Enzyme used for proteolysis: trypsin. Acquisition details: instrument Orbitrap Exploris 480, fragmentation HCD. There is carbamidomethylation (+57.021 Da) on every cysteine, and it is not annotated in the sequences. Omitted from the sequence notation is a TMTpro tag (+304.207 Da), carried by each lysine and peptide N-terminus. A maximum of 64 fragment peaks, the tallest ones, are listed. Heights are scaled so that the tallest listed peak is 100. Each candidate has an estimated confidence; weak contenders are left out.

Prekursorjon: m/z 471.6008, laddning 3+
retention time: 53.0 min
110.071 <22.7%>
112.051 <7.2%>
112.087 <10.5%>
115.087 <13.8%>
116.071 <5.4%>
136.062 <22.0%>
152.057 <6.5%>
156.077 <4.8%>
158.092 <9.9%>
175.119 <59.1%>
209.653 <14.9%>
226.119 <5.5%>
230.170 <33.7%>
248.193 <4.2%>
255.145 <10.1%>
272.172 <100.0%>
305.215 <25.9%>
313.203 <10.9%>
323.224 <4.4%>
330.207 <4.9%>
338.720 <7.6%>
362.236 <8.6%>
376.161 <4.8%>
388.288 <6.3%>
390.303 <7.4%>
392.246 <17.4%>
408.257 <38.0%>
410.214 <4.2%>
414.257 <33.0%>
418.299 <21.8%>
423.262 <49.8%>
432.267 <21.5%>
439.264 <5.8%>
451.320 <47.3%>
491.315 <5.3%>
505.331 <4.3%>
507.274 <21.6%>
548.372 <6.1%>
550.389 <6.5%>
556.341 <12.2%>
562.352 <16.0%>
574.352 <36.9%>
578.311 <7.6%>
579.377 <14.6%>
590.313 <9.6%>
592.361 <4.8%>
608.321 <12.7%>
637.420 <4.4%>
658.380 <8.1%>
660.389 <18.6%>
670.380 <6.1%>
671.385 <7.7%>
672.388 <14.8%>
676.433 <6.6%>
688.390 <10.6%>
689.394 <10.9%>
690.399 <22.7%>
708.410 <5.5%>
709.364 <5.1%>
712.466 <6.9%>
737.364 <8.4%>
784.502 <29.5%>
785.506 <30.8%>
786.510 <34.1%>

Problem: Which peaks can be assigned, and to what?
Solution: 305.215: intact tag | 330.207: y3-17^2+ | 338.720: y3^2+ | 392.246: b1 | 451.320: y1 | 507.274: b2 | 562.352: y2-17 | 579.377: y2 | 590.313: b3-18 | 608.321: b3 | 676.433: y3 | 709.364: a4 | 737.364: b4

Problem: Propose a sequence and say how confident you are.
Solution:
1. SDTEPQK (confidence 0.98)